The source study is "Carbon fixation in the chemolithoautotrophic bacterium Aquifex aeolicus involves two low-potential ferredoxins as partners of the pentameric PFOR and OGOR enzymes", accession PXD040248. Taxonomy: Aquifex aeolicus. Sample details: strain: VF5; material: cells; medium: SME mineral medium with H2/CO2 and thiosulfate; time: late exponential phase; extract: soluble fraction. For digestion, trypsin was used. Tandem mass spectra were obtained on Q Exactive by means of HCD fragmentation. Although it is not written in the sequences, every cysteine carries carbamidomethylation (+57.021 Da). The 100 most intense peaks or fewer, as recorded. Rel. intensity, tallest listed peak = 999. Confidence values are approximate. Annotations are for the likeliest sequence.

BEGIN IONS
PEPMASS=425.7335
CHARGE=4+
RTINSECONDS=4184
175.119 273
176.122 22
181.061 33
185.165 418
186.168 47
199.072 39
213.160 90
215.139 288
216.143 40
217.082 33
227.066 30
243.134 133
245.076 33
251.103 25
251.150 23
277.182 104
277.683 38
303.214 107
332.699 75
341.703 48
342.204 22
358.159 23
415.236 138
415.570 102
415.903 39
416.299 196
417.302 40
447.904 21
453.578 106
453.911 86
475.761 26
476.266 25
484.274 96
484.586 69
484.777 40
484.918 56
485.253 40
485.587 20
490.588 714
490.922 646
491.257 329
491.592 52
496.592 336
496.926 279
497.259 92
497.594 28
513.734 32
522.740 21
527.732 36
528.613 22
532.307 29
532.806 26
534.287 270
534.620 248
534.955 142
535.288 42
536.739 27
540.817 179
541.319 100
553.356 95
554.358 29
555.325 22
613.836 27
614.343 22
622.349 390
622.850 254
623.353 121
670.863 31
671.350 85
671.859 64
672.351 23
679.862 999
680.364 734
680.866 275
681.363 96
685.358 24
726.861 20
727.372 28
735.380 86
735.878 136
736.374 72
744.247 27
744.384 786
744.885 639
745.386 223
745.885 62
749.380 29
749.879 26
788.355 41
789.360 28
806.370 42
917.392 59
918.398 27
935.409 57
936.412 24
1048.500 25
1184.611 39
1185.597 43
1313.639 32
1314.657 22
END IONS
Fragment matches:
175.119 y1 +R
303.214 y2 +K
416.299 y3 +L
553.356 y4 +H
277.182 y4^2
341.703 y5^2 +E
484.274 y7^2 +RE
540.817 y8^2 +L
622.349 y9^2 +Y
415.236 y9^3
679.862 y10^2 +D
453.578 y10^3
744.384 y11^2 +E
496.592 y11^3
534.287 y12^3 +L
213.160 b2 +VL
332.699 y5-H2O^2
475.761 y7-NH3^2
532.307 y8-NH3^2
613.836 y9-NH3^2
670.863 y10-H2O^2
671.350 y10-NH3^2
735.380 y11-H2O^2
735.878 y11-NH3^2
185.165 a2
215.139 internal-LE-CO
217.082 internal-ED-CO
227.066 internal-ED-H2O
243.134 internal-LE
245.076 internal-ED
251.150 internal-HL
358.159 internal-LED
176.122 y1+i
186.168 a2+i
216.143 internal-LE-CO+i
277.683 y4^2+i
342.204 y5^2+i
415.570 y9^3+i
415.903 y9^3+2i
417.302 y3+i
453.911 y10^3+i
476.266 y7-NH3^2+i
484.777 y7^2+i
496.926 y11^3+i
497.259 y11^3+2i
497.594 y11^3+3i
532.806 y8-NH3^2+i
534.620 y12^3+i
534.955 y12^3+2i
535.288 y12^3+3i
541.319 y8^2+i
554.358 y4+i
614.343 y9-NH3^2+i
622.850 y9^2+i
623.353 y9^2+2i
680.364 y10^2+i
680.866 y10^2+2i
681.363 y10^2+3i
736.374 y11-NH3^2+i
744.885 y11^2+i
745.386 y11^2+2i
745.885 y11^2+3i
Suggested sequence: VLEDYLREEHLKR
P(correct): 99%
Elemental formula: C75H122N22O23; Theoretical neutral mass: 1698.9053 Da; Matched intensity: 77%; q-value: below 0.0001; Protein match: Threonine--tRNA ligase (thrS, O67583); Observed mass: 1698.905 Da; Residues the ladder does not order: R7-E8